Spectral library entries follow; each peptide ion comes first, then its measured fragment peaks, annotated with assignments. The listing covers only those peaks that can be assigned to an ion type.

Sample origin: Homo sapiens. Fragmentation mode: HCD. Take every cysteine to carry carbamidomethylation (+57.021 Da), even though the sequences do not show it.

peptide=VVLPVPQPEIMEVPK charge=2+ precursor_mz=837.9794
• 199.144,100 b2+
• 942.495,83 y8+
• 171.149,70 a2+
• 244.165,44 y2+
• 1167.606,44 y10+
• 699.338,41 int PEIMEV
• 600.270,40 int PEIME
• 340.186,27 int PEI
• 565.296,20 int PQPEI
• 452.213,19 int PQPE
• 696.338,14 int PQPEIM
• 584.306,12 y10++
• 312.228,11 b3+
• 409.281,11 b4+
• 310.212,11 int VLP
• 603.317,11 y5+
• 471.750,10 y8++
• 471.227,10 int PEIM
• 1363.736,8 y12+
• 716.397,7 y6+
• 147.113,7 y1+
• 343.231,7 y3+
• 422.240,5 int PVPQ
• 374.173,5 int EIM
• 129.102,4 y1-H2O+
• 472.275,4 y4+
• 575.798,4 y10-NH3++
• 226.156,4 y2-H2O+
• 1266.677,4 y11+
• 1053.527,4 y9-NH3+
Confidence in the match: near certain, 99%

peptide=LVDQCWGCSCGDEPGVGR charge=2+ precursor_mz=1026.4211
• 485.283,100 y5+
• 1250.489,96 y12+
• 1436.569,57 y13+
• 1033.437,40 y10+
• 614.325,36 y6+
• 1596.600,33 y14+
• 232.141,31 y2+
• 1193.466,28 y11+
• 786.373,24 y8+
• 185.165,20 a2+
• 404.124,17 int DQC
• 946.403,16 y9+
• 213.160,16 b2+
• 244.093,13 int DQ
• 1839.682,12 y16+
• 616.272,12 b5+
• 456.245,10 b4+
• 175.119,8 y1+
• 328.188,8 b3+
• 596.315,7 y6-H2O+
• 388.230,7 y4+
• 729.347,6 y7+
• 343.162,6 int VDQ
• 331.209,5 y3+
• 319.123,5 int CW-CO
• 802.356,4 b6+
• 798.804,4 y14++
• 468.259,4 y5-NH3+
• 1707.645,4 y15-NH3+
• 289.097,4 int QC
• 1724.666,4 y15+
• 711.345,4 y7-H2O+
• 774.362,4 a6+
• 1019.399,4 b8+
• 159.092,3 imm(W)
• 347.119,3 int CW
• 1232.484,3 y12-H2O+
• 1579.581,3 y14-NH3+
• 588.282,3 a5+
• 929.384,2 y9-NH3+
• 503.193,2 int VDQC
Confidence in the match: near certain, 99%

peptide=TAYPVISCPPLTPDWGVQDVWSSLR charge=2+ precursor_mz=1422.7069
• 1952.987,100 y17+
• 1544.751,72 y13+
• 976.997,57 y17++
• 2200.051,27 y19+
• 1332.672,27 y11+
• 1855.918,24 y16+
• 1146.581,23 y10+
• 1645.816,23 y14+
• 747.414,18 y6+
• 310.213,17 int PVI
• 197.129,16 int PV
• 201.124,10 int IS
• 1336.679,9 y23++
• 532.276,9 b5+
• 845.426,8 y7-NH3+
• 409.244,7 int PPLT
• 175.119,7 y1+
• 645.360,7 b6+
• 169.134,6 int PV-CO
• 874.412,6 b8-H2O+
• 990.493,6 y8+
• 336.158,6 b3+
• 433.210,5 b4+
Confidence in the match: near certain, 99%

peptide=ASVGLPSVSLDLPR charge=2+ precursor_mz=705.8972
• 983.546,100 y9+
• 315.165,24 b4+
• 492.277,14 y9++
• 1153.649,12 y11+
• 400.253,11 a5+
• 886.495,8 y8+
• 700.397,8 y6+
• 240.133,6 b3-H2O+
• 385.253,6 y3+
• 129.101,6 int VG-CO
• 410.240,5 b5-H2O+
• 159.075,5 b2+
• 175.118,4 y1+
• 211.142,4 int LP
• 357.211,4 int SVGL
• 428.253,4 b5+
• 297.155,3 b4-H2O+
• 244.128,3 int SVG
• 270.180,3 int VGL
• 185.091,2 int PS
• 258.144,2 b3+
• 157.096,2 int VG
Confidence in the match: near certain, 99%

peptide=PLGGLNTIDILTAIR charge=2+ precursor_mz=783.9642
• 1356.785,100 y13+
• 1129.657,76 y10+
• 183.149,67 a2+
• 801.483,60 y7+
• 1015.615,48 y9+
• 914.566,42 y8+
• 686.456,38 y6+
• 325.187,30 b4+
• 410.277,26 a5+
• 211.144,25 b2+
• 1299.766,20 y12+
• 573.371,19 y5+
• 268.165,19 b3+
• 175.119,17 y1+
• 438.273,16 b5+
• 1242.743,15 y11+
• 1469.867,15 y14+
• 228.134,15 int LN
• 460.287,14 y4+
• 775.459,14 prec-H2O++ iso1
• 1112.641,11 y10-NH3+
• 552.316,9 b6+
• 881.477,9 b9+
• 535.287,9 b6-NH3+
• 774.963,8 prec-H2O++
• 636.341,8 b7-NH3+
• 1339.769,8 y13-NH3+
• 635.355,8 b7-H2O+
• 359.240,7 y3+
• 201.123,7 int ID-CO
• 1111.637,7 y10-H2O+
• 653.366,6 b7+
• 288.202,5 y2+
• 229.118,5 int ID
• 766.448,5 b8+
• 1338.769,4 y13-H2O+
• 556.327,4 y10-H2O++
• 341.216,4 int LGGL
• 297.193,4 a4+
• 143.118,4 int LG-CO
• 215.139,3 int TI
• 171.112,3 int LG
Confidence in the match: near certain, 99%